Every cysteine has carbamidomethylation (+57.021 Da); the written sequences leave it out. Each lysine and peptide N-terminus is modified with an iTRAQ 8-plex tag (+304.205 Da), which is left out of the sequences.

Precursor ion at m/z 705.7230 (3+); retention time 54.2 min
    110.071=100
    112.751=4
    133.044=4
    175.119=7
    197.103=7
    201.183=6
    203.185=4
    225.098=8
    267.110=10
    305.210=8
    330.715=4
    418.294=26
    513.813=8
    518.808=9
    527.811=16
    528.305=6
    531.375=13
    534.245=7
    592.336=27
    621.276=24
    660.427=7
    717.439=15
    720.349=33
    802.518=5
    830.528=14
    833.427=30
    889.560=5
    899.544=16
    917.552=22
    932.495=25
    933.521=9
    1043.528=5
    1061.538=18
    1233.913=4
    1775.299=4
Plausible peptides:
* LIEGLSHEVIVSAACGR 99%
Theoretical neutral mass: 2114.1461 Da; Error: +0.5 ppm; Bonds covered: 13 of 16; Precursor neutral mass: 2114.147 Da
Explained peaks:
imm. H	110.071
imm. C(cam)	133.044
y1	175.119
internal SH-CO	197.103
internal SH	225.098
internal HE	267.110
cleaved tag	305.210
b1	418.294
b7-H2O²⁺	518.808
b7²⁺	527.811
b2	531.375
y5	534.245
b8²⁺	592.336
y6	621.276
b3	660.427
b4	717.439
y7	720.349
b5	830.528
y8	833.427
a6	889.560
b6-H2O	899.544
b6	917.552
y9	932.495
b15-H2O²⁺	933.521
y10-H2O	1043.528
y10	1061.538

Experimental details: Species: Capra hircus. Sample conditions: strain: Anhui white goat; material: ovary; itraq mix: prepubertal and pubertal ovaries. Digestion: trypsin. Instrument | Q Exactive HF.